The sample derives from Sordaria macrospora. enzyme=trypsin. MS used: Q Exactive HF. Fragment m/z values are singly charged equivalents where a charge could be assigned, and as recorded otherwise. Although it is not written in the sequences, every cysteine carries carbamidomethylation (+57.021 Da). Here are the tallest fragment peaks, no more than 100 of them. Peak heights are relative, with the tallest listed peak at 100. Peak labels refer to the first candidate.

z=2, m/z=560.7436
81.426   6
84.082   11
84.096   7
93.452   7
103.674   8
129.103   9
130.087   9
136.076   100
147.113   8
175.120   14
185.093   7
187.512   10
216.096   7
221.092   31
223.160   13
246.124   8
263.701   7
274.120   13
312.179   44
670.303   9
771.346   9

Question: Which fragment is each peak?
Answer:
175.120 → y1+
312.179 → y2+
670.303 → y5+
771.346 → y6+
221.092 → b2+
136.076 → immonium Y

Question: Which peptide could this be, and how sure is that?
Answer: {"YGETGWDHR": "secure"}